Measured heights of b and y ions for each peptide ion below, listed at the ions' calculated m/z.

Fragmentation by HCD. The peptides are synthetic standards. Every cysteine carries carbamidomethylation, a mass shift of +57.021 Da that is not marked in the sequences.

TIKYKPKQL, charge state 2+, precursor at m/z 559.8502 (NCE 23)
904.561/45 y(7)
859.540/15 b(7)
776.466/42 y(6)
634.392/13 b(5)
613.403/7 y(5)
509.326/9 y(8)++
506.297/10 b(4)
494.303/44 b(8)++
485.308/30 y(4)
452.784/100 y(7)++
430.274/5 b(7)++
343.234/7 b(3)
260.160/8 y(2)
215.139/18 b(2)

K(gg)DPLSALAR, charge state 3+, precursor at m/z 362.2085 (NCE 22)
727.446/1 y(7)
726.378/5 b(6)
655.341/5 b(5)
630.393/5 y(6)
568.309/13 b(4)
517.309/100 y(5)
455.225/27 b(3)
430.277/26 y(4)
364.227/5 y(7)++
359.240/25 y(3)
358.172/21 b(2)
328.174/1 b(5)++
259.158/4 y(5)++
246.156/13 y(2)
228.116/5 b(3)++
215.642/1 y(4)++
180.124/2 y(3)++
175.119/5 y(1)

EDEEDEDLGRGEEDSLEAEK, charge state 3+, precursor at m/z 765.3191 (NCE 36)
1432.691/2 y(13)
1374.529/7 b(12)
1319.607/2 y(12)
1245.487/9 b(11)
1106.485/11 y(10)
1082.954/2 y(19)++
1049.463/2 y(9)
1025.440/9 y(18)++
960.919/17 y(17)++
920.421/9 y(8)
896.398/41 y(16)++
838.884/29 y(15)++
791.378/15 y(7)
774.363/39 y(14)++
716.849/59 y(13)++
676.351/39 y(6)
660.307/49 y(12)++
631.797/5 y(11)++
618.189/2 b(5)
589.319/12 y(5)
503.162/4 b(4)
476.235/45 y(4)
374.119/23 b(3)
347.193/100 y(3)
276.155/52 y(2)
245.077/99 b(2)
147.113/89 y(1)

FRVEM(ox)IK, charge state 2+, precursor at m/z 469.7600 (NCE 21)
792.407/100 b(6)
679.323/53 b(5)
635.343/28 y(5)
536.275/5 y(4)
532.288/37 b(4)
407.232/22 y(3)
396.226/5 y(6)++
340.165/40 b(5)++
304.177/16 b(2)
260.197/17 y(2)
147.113/76 y(1)

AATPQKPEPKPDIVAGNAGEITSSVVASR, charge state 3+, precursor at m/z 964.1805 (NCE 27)
1517.792/12 y(16)
1418.723/50 y(15)
1347.686/50 y(14)
1324.206/12 y(26)++
1290.665/25 y(13)
1176.622/25 y(12)
1147.603/62 y(23)++
1105.585/100 y(11)
1048.579/38 b(10)
1043.052/38 b(21)++
1034.555/38 y(21)++
986.510/50 b(20)++
921.989/25 b(19)++
919.521/50 y(9)
893.478/50 b(18)++
823.431/25 b(8)
806.437/50 y(8)
772.428/25 b(15)++
705.389/25 y(7)
244.129/12 b(3)

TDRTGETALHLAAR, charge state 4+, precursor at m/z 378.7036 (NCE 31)
945.464/2 b(9)
832.380/3 b(8)
761.342/1 b(7)
751.457/4 y(7)
680.420/11 y(6)
660.295/13 b(6)
570.312/2 y(11)++
567.336/56 y(5)
531.252/14 b(5)
519.788/6 y(10)++
474.231/1 b(4)
470.920/44 y(13)+++
432.577/16 y(12)+++
430.277/100 y(4)
426.756/19 y(8)++
376.232/16 y(7)++
373.183/5 b(3)
340.714/19 y(6)++
330.651/2 b(6)++
317.193/51 y(3)
284.172/79 y(5)++
246.156/7 y(2)
217.082/2 b(2)
175.119/22 y(1)

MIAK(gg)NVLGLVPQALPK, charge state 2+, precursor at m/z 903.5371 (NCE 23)
1562.909/35 b(14)
1449.825/7 b(13)
1248.767/29 y(12)
1153.676/87 b(10)
1134.724/15 y(11)
1054.608/26 b(9)
1035.656/61 y(10)
941.524/9 b(8)
922.572/64 y(9)
884.502/43 b(7)
865.551/12 y(8)
781.475/46 y(14)++
771.418/45 b(6)
752.466/35 y(7)
745.956/24 y(13)++
725.416/3 b(13)++
672.350/9 b(5)
653.398/100 y(6)
558.307/24 b(4)
428.287/4 y(4)
357.250/9 y(3)
245.132/3 b(2)
244.166/40 y(2)
147.113/3 y(1)

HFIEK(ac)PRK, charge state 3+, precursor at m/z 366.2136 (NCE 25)
812.499/4 y(6)
699.415/39 y(5)
697.367/5 b(5)
570.372/17 y(4)
527.261/26 b(4)
480.287/48 y(7)++
475.764/10 b(7)++
406.753/25 y(6)++
400.267/100 y(3)
398.219/19 b(3)
350.211/5 y(5)++
349.187/1 b(5)++
303.214/3 y(2)
285.690/37 y(4)++
285.135/48 b(2)
200.637/19 y(3)++
147.113/5 y(1)

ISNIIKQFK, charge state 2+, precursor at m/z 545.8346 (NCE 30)
977.578/35 y(8)
944.556/8 b(8)
890.546/31 y(7)
797.488/5 b(7)
776.503/17 y(6)
663.419/55 y(5)
550.335/28 y(4)
541.334/5 b(5)
489.293/100 y(8)++
445.777/33 y(7)++
428.250/18 b(4)
422.240/10 y(3)
315.166/25 b(3)
294.181/7 y(2)
201.123/22 b(2)
147.113/14 y(1)

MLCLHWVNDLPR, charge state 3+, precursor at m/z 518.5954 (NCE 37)
1149.616/6 y(9)
1036.532/30 y(8)
899.473/100 y(7)
713.394/66 y(6)
711.869/10 y(11)++
655.327/21 y(10)++
614.326/46 y(5)
575.312/4 y(9)++
518.770/37 y(8)++
500.283/11 y(4)
405.162/5 b(3)
385.256/65 y(3)
272.172/28 y(2)
245.132/8 b(2)
175.119/16 y(1)